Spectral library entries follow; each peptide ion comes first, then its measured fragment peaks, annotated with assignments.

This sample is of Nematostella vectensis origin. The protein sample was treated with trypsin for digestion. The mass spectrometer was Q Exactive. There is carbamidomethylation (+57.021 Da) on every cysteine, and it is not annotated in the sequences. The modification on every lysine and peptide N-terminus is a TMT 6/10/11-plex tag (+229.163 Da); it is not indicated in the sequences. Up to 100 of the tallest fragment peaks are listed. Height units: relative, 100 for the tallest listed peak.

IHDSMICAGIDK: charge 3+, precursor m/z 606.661
102.055 3
104.053 9 Imm-M
110.071 18 Imm-H
112.087 2
113.071 2
116.016 2
116.070 2
120.081 5
133.043 19 Imm-C(cam)
136.075 2
141.065 2
143.117 4 int(GI-CO)
144.048 1
158.092 4
158.135 1
171.112 1 int(GI)
175.118 17
176.159 7
183.112 2
185.070 4
187.054 1
188.159 4
204.079 7 int(CA-CO)
210.025 1
217.136 2
226.662 2
230.169 40 cleaved tag
232.074 5 int(CA)
248.180 6
253.093 1 int(HD)
254.150 1
262.180 1
274.121 2 int(IC)
289.095 7 int(CAG)
314.153 1
315.258 3 a1
330.269 1
331.217 1
340.124 1 int(HDS)
341.186 2
343.253 7 b1
349.242 2
376.274 42 y1
377.238 3
391.220 3
394.153 1
400.229 6
444.255 4
448.275 2
473.326 3
480.311 11 b2
484.207 4
489.357 1
491.301 35 y2
575.317 6
595.338 33 b3
597.871 1
602.444 1
604.382 8 y3
609.304 2
636.364 4
652.349 3
652.358 2
654.375 6 a4
661.405 29 y4
664.359 35 b4-H2O
682.370 100 b4
710.335 7
717.443 1
719.401 3
732.442 17 y5
737.412 2
762.294 1
767.403 6
785.415 15 a5
795.399 14 b5-H2O
813.409 40 b5
875.443 1 y6-NH3
880.394 1
882.527 1
892.473 11 y6
898.499 7 a6
907.452 3
926.494 10 b6
930.476 2
951.422 1
952.428 3
995.515 11
996.446 2
1005.547 1 y7
1054.394 2
1054.621 3
1055.396 5
1058.528 2 a7
1086.524 2 b7
1109.557 20
1135.571 3
1153.582 10
1212.360 1
1212.519 30
Confidence: confident, 99%

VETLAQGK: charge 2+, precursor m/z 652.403
100.102 1
100.112 2
101.071 2 Imm-Q
101.115 2
102.055 1 Imm-E
110.071 13
112.087 2
120.081 2
133.043 2
136.075 2
138.054 1
140.047 10
158.092 1
158.135 5
168.065 2
175.118 5
175.156 2
176.159 13
188.159 8
219.147 2
229.165 2
230.169 100 cleaved tag
248.180 4
266.078 2
284.088 1
301.242 36 a1
307.104 2
313.242 1
325.114 1
328.254 1
329.237 51 b1
330.269 1
343.253 1
369.208 2
376.274 33 y1
390.198 1
400.311 4
428.306 16
430.284 2 a2
433.296 8 y2
450.793 2
458.280 8 b2
485.327 4
489.358 10
503.338 1
508.290 2
509.293 15
527.304 7
528.371 1
531.331 1 a3
541.317 1 b3-H2O
544.329 1 y3-NH3
547.322 2
553.292 2
559.327 7 b3
561.354 6 y3
573.835 2
590.406 6
600.353 24
617.380 1
630.388 6
632.390 9 y4
654.402 1 b4-H2O
672.411 7 b4
687.421 2
704.448 23
714.394 6
719.367 2
743.449 6 b5
745.473 3 y5
760.475 1
771.412 2
787.447 3
797.436 1
815.442 10
817.437 1
818.434 3
819.476 4
843.505 1 a6
846.520 5 y6
871.507 4 b6
876.495 20
900.536 2 a7
910.515 2 b7-H2O
928.527 8 b7
931.540 1
945.644 3
946.538 4
957.556 2 y7-H2O
975.564 33 y7
989.535 2
1074.632 12
1102.639 2
1127.659 1
1128.651 10
1145.671 20
1146.667 82
1267.746 7
1285.786 8
Confidence: confident, 99%

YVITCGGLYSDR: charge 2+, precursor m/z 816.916
110.071 7
112.087 7 Imm-R-NH3
115.086 10
116.070 6
133.043 6 Imm-C(cam)
136.075 45 Imm-Y
138.054 9
140.047 33
150.054 4
157.097 3
157.108 2 y1-H2O
158.092 8 y1-NH3
158.135 4
164.047 5
167.081 6
175.118 84 y1
176.159 17
182.057 4
185.092 6
188.159 12
229.165 4
230.095 5
230.169 100 cleaved tag
248.180 8
258.090 8
266.078 4
273.118 7 y2-NH3
273.212 3
275.080 3 int(CGG)
289.094 3
301.206 6
307.104 10
325.115 5
331.217 5
343.253 3
351.199 3
355.193 4
359.211 12
360.150 8 y3-NH3
365.237 24 a1
369.208 5
376.274 19
377.177 4 y3
379.225 2
388.164 3 int(CGGL)
416.741 5
433.296 5
440.195 7
464.270 4
464.306 13 a2
472.295 5
490.755 2
492.300 40 b2
523.211 4 y4-NH3
539.337 8
540.240 5 y4
559.326 5
577.389 4 a3
578.311 5
579.283 3
605.384 23 b3
630.365 10
640.384 7
657.411 3
688.423 2 b4-H2O
706.370 5
706.432 11 b4
710.344 3 y6
740.352 3
743.447 11
747.351 7
754.463 17
767.365 9 y7
771.410 3
784.475 4
784.975 21
785.457 57
794.900 6
803.446 3
804.373 3
814.483 12
821.396 29
825.498 3
838.468 3 a5
866.462 4 b5
923.480 5 b6
927.394 8 y8
980.503 26 b7
987.536 9
1028.443 24 y9
1065.590 6 a8
1093.588 12 b8
1141.527 30 y10
1240.595 29 y11
1256.649 4 b9
1403.658 15
1457.673 8
1458.703 9 b11
1474.692 32
1614.807 6
Confidence: confident, 99%